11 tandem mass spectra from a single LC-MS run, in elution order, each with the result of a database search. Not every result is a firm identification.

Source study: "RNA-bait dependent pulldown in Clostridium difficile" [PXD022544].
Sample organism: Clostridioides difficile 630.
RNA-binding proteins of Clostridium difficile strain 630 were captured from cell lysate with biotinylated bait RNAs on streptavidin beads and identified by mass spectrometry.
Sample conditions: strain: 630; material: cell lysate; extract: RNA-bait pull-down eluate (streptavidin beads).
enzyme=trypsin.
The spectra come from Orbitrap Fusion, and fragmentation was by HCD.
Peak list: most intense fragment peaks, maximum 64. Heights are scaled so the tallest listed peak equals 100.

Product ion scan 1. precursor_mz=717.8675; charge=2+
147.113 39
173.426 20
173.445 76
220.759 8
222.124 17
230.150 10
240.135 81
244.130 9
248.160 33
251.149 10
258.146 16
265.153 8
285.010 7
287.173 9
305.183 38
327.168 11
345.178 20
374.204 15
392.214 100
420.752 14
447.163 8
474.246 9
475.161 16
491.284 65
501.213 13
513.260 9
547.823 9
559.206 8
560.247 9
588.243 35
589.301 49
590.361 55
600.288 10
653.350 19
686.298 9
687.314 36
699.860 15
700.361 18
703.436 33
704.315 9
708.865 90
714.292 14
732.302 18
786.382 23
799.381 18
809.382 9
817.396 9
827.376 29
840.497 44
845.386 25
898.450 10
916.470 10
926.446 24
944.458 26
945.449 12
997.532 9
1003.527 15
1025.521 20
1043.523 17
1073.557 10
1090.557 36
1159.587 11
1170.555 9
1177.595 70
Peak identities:
147.11,y1
230.15,a2
240.14,b2-H2O
244.13,internal VSG
248.16,y2
251.15,internal HL
258.15,b2
287.17,y3-H2O
305.18,y3
327.17,b3-H2O
345.18,b3
374.20,y4-H2O
392.21,y4
420.75,y8 2+
475.16,internal SSM[+31.9898]H
491.28,y5
501.21,internal SM[+31.9898]HL
513.26,b9-H2O 2+
589.30,y11 2+
653.35,y12 2+
703.44,y7
708.87,prec-H2O 2+
714.29,b6-H2O
732.30,b6
827.38,b7-H2O
840.50,y8
845.39,b7
926.45,b8-H2O
944.46,b8
1003.53,y9
1025.52,b9-H2O
1043.52,b9
1090.56,y10
1159.59,y11-H2O
1170.56,b11-NH3
1177.60,y11
Shortlist: {"EKSSM[+31.9898]HLVVSGTK": "good"}

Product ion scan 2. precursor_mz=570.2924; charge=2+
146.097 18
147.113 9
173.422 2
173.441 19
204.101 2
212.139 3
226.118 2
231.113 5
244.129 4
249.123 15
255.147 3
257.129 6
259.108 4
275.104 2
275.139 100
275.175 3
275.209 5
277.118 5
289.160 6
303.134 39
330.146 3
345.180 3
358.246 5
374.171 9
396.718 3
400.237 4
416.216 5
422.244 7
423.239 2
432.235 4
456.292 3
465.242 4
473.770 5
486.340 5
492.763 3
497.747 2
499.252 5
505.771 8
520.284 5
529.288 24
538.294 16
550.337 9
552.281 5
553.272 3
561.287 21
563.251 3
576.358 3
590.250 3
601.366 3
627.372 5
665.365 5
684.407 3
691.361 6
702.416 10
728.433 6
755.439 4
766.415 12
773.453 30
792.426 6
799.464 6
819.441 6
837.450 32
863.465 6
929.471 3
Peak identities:
147.11,y1
244.13,internal DK
275.14,a2
275.21,y2
303.13,b2
345.18,internal TDK
358.25,y3-CH4SO
374.17,b3
416.22,internal ATDK
422.24,y3
486.34,y4-CH4SO
492.76,y8 2+
538.29,prec-CH4SO 2+
550.34,y4
561.29,prec-H2O 2+
590.25,b5
601.37,y5-CH4SO
665.37,y5
702.42,y6-CH4SO
766.42,y6
773.45,y7-CH4SO
819.44,y7-H2O
837.45,y7
929.47,b8-CH4SO
Shortlist: {"[+26.0157]-EFATDKM[+15.9949]KK": "tentative"}

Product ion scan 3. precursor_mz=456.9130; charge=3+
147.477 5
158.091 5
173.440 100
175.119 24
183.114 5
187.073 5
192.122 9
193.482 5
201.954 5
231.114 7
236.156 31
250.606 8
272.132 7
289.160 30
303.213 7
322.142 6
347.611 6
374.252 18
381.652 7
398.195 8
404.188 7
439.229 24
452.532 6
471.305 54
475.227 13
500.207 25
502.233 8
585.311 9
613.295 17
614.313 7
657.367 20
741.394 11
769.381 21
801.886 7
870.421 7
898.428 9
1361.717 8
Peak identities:
158.09,y1-NH3
175.12,y1
187.07,a2
236.16,y4 2+
250.61,b4 2+
303.21,y2
374.25,y3
471.31,y4
500.21,b4
613.30,b5
657.37,y6
769.38,b7
898.43,b8
Shortlist: {"[+42.0106]-DGERIVGEPAKR": "good"}

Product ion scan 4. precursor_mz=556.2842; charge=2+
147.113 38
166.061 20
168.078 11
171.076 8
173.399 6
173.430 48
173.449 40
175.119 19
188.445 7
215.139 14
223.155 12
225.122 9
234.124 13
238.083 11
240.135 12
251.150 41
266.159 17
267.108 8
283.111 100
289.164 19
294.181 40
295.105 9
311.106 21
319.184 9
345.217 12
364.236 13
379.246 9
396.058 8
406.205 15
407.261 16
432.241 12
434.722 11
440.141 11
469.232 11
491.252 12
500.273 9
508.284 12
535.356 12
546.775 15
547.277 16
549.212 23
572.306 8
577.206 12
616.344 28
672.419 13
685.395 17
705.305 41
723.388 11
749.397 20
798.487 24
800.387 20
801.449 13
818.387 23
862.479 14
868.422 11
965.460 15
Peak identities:
147.11,y1
283.11,a2
294.18,y2
311.11,b2
379.25,internal HKI
407.26,y3
440.14,b3
508.28,internal EHKI
535.36,y4
547.28,prec-H2O 2+
549.21,a4
577.21,b4
672.42,y5
705.31,b5
800.39,b6-H2O
801.45,y6
818.39,b6
965.46,b7
Shortlist: {"M[+31.9898]FEHKIFK": "good"}

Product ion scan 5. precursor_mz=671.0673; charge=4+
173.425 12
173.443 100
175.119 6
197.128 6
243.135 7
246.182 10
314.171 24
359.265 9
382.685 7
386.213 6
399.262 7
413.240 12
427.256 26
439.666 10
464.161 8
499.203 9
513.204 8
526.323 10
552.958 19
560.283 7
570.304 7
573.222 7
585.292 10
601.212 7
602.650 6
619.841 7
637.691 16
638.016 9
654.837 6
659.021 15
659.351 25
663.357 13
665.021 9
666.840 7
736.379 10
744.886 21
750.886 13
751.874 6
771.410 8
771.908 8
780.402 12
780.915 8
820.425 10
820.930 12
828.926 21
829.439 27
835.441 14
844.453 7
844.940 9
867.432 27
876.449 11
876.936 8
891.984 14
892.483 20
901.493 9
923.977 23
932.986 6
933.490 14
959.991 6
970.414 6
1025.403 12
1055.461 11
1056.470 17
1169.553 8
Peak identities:
175.12,y1
386.21,y4
439.67,b6 2+
464.16,b3
513.20,b7 2+
552.96,y16 3+
570.30,y11 2+
573.22,a4
601.21,b4
619.84,y12 2+
654.84,y13-NH3 2+
663.36,y13 2+
736.38,y14-NH3 2+
744.89,y14 2+
771.41,y15-H2O 2+
771.91,y15-H2O 2+ iso1
780.40,y15 2+
820.43,y16-NH3 2+
820.93,y16-NH3 2+ iso1
828.93,y16 2+
1025.40,b7
Shortlist: {"YM[+15.9949]H[+15.9949]HYNFPAYSVGEARPSRGPGR": "tentative", "YM[+15.9949]HH[+15.9949]YNFPAYSVGEARPSRGPGR": "speculative"}

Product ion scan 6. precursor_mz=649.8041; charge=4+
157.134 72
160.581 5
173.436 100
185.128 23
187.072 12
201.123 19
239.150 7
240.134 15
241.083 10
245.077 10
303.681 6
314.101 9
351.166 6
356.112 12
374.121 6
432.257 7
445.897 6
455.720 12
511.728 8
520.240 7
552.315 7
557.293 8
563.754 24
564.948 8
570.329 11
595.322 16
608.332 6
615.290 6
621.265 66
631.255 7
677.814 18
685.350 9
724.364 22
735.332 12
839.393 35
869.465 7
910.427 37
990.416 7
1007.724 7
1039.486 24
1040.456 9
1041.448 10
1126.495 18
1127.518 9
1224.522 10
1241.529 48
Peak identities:
157.13,a2
185.13,b2
187.07,internal GE
245.08,internal ED
356.11,internal EED-H2O
374.12,internal EED
432.26,y3
455.72,y7 2+
511.73,y8-NH3 2+
520.24,y8 2+
552.32,b5-H2O
563.75,y9 2+
570.33,b5
595.32,y4
621.27,y10 2+
677.81,y11 2+
724.36,y5
735.33,y12 2+
839.39,y6
869.47,b8
910.43,y7
1039.49,y8
1126.50,y9
1224.52,y10-NH3
1241.53,y10
Shortlist: {"AIQKELGEEEDIN[+0.9840]SEADEYREK": "firm"}

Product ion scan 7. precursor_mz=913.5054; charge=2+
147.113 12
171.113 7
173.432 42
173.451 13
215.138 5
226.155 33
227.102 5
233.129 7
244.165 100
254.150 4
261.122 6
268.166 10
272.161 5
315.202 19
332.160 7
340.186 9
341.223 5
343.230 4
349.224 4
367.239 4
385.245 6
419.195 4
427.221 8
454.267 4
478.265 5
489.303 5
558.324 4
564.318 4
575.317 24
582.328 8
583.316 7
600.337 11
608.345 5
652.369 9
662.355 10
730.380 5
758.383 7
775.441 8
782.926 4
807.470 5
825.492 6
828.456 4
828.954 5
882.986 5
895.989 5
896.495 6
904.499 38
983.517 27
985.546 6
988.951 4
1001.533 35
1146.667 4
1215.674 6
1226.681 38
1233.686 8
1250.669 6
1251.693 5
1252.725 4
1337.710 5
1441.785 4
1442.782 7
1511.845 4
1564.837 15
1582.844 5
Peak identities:
147.11,y1
171.11,b1
215.14,internal TI
226.16,y2-H2O
227.10,internal PE
233.13,internal PY-CO
244.17,y2
254.15,b2-H2O
261.12,internal PY
272.16,b2
315.20,y3
332.16,internal PYA
340.19,internal PEL
367.24,b3-H2O
385.25,b3
419.20,internal SPYA
427.22,internal PELS
454.27,b4-H2O
478.27,y4
575.32,y5
582.33,b5-H2O
583.32,b5-NH3
600.34,b5
652.37,internal PKPELS
662.36,y6
775.44,y7
782.93,b14-H2O 2+
807.47,b7-H2O
825.49,b7
828.46,y15 2+
828.95,y15 2+ iso1
904.50,prec-H2O 2+
983.52,y9-H2O
1001.53,y9
1146.67,b10-H2O
1226.68,y11
1233.69,b11-H2O
1251.69,b11
1337.71,y12-NH3
1441.79,y13
1442.78,y13 iso1
1564.84,b14-H2O
1582.84,b14
Shortlist: {"[+42.0106]-KTISQPKPELSPYAPK": "good"}

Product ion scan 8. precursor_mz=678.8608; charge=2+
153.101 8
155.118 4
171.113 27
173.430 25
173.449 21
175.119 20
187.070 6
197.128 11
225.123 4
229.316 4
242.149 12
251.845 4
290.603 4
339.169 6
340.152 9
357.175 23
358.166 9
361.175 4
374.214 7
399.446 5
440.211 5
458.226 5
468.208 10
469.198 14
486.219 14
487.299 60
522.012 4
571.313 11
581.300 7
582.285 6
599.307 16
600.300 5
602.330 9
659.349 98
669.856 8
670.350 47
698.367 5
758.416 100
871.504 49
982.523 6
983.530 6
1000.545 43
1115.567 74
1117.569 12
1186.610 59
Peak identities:
171.11,b1
175.12,y1
187.07,internal AD
225.12,b2-NH3
242.15,b2
339.17,b3-H2O
340.15,b3-NH3
357.18,b3
374.21,y3
458.23,a4
468.21,b4-H2O
469.20,b4-NH3
486.22,b4
487.30,y4
571.31,a5
581.30,b5-H2O
582.29,b5-NH3
599.31,b5
602.33,y5
659.35,y6
669.86,prec-H2O 2+
670.35,prec-NH3 2+
698.37,b6
758.42,y7
871.50,y8
982.52,y9-H2O
983.53,y9-NH3
1000.55,y9
1115.57,y10
1186.61,y11
Shortlist: {"[+42.0106]-KADELVGDLQAR": "good"}

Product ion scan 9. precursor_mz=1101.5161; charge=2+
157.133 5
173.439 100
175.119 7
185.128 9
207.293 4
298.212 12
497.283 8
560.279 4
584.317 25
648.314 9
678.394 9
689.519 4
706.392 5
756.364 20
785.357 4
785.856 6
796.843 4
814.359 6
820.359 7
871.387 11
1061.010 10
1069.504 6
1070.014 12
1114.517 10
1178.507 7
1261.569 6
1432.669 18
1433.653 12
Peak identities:
157.13,a2
175.12,y1
185.13,b2
298.21,b3
497.28,y5-CH4SO
584.32,y6-CH4SO
648.31,y6
678.39,a7
706.39,b7
756.36,y8-CH4SO
820.36,y8
871.39,y9-CH4SO
1114.52,y12-CH4SO
1178.51,y12
Shortlist: {"ALLVDGHGNFGSVDGDSPAAM[+15.9949]R": "speculative"}

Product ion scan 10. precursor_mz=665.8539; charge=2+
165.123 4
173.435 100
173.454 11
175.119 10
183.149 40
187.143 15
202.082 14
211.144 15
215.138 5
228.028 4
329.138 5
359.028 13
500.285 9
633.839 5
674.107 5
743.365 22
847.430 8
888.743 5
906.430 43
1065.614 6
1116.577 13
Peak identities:
175.12,y1
187.14,a2
215.14,b2
500.29,y4
743.37,y7
906.43,y8
1116.58,y10
Shortlist: {"TLPIYGGQ[+0.9840]PIDR": "good"}

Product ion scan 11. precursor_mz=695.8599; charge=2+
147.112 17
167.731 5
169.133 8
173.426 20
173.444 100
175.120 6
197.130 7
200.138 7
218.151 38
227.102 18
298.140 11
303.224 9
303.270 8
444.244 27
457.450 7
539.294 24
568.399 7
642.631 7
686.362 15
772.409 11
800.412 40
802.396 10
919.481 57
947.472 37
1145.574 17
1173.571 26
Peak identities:
147.11,y1
200.14,y2-H2O
218.15,y2
227.10,internal PE
298.14,internal PEA
444.24,y4
539.29,b5
686.36,b6
772.41,a7
800.41,b7
919.48,a8
947.47,b8
1145.57,a10
1173.57,b10
Shortlist: {"[+26.0157]-RGAIDFNFPEAK": "fair"}